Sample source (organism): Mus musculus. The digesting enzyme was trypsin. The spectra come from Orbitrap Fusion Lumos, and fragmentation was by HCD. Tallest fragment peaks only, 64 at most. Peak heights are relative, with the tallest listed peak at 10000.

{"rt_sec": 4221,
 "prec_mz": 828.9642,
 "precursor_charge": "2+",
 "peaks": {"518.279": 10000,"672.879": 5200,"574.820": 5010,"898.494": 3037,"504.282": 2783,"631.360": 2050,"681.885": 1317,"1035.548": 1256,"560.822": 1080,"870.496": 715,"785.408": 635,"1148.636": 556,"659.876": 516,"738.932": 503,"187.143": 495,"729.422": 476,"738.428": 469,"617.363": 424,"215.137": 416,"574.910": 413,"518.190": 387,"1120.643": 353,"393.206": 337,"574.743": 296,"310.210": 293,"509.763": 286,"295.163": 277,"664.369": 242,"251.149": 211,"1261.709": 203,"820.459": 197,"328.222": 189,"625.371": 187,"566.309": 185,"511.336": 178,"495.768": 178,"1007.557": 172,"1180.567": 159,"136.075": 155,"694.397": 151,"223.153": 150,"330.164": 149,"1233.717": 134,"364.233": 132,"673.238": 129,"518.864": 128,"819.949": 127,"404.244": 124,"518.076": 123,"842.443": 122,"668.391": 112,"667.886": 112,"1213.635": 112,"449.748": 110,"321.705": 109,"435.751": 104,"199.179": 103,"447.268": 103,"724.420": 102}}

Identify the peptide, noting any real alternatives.
RQLLNC(cam)LHIITLY - secure

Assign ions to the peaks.
295.16 [y2] | 511.34 [b4] | 625.37 [b5] | 785.41 [b6] | 393.21 [b6^2+] | 898.49 [b7] | 449.75 [b7^2+] | 1035.55 [b8] | 518.28 [b8^2+] | 1148.64 [b9] | 574.82 [b9^2+] | 1261.71 [b10] | 631.36 [b10^2+] | 681.89 [b11^2+] | 738.43 [b12^2+] | 509.76 [b8-NH3^2+] | 566.31 [b9-NH3^2+] | 672.88 [b11-H2O^2+] | 729.42 [b12-H2O^2+] | 870.50 [a7] | 1007.56 [a8] | 1120.64 [a9] | 1233.72 [a10] | 819.95 [precursor-H2O^2+] | 820.46 [precursor-NH3^2+] | 187.14 [int. IT-CO] | 215.14 [int. IT] | 223.15 [int. LH-CO] | 251.15 [int. LH] | 310.21 [int. IIT-H2O] | 328.22 [int. IIT] | 364.23 [int. LHI] | 136.08 [imm(Y)] | 738.93 [b12^2+ isotope]

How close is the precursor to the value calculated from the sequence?
The calculated m/z equals 828.9663; accordingly, the error equals -2.6 ppm.

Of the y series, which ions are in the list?
y2.

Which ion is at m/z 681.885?
What appears at m/z 681.885 is b11^2+, namely the first 11 residues (RQLLNCLHIIT), charge 2+.

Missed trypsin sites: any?
1 missed: after R1.